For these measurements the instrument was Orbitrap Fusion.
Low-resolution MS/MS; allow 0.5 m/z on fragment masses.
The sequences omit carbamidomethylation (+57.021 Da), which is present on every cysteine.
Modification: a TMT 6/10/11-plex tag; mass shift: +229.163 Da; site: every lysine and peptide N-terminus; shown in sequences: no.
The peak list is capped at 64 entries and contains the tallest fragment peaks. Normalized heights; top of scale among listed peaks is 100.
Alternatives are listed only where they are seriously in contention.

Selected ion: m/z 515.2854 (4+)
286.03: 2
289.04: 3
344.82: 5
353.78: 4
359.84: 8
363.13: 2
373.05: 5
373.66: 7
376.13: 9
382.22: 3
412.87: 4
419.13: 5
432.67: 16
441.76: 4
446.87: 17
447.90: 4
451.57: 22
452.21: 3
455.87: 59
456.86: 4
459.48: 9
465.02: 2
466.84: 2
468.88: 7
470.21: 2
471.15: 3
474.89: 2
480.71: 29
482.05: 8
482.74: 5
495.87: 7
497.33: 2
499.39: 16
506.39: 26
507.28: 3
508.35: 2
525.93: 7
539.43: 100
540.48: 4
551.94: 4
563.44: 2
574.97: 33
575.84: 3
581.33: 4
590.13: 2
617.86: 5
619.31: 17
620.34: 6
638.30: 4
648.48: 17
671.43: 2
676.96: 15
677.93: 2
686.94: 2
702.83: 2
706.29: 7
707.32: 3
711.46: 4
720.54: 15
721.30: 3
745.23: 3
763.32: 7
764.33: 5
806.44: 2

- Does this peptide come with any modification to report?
  Yes - oxidation on M6 and phosphorylation on S11.

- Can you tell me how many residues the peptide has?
  It contains 14 residues.

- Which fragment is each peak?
  359.84 [y(7) 3+], 376.13 [y(1)], 432.67 [y(9) 3+], 451.57 [y(10) 3+], 455.87 [b(6) 2+], 480.71 [y(11) 3+], 539.43 [y(7) 2+], 574.97 [y(8) 2+], 619.31 [b(3)], 620.34 [b(3) 13C], 648.48 [y(9) 2+], 676.96 [y(10) 2+], 706.29 [b(4)], 707.32 [b(4) 13C], 720.54 [y(11) 2+], 763.32 [b(5)]

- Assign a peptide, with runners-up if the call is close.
  IYISGM[Oxidation]APRPS[Phospho]LAK
ID confidence: 99%
Competing matches: n/a

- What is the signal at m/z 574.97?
  The ion at m/z 574.97 is y(8) 2+, corresponding to the last 8 residues (APRPSLAK), charge 2+.

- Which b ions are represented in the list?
  b3, b4, b5 and b6.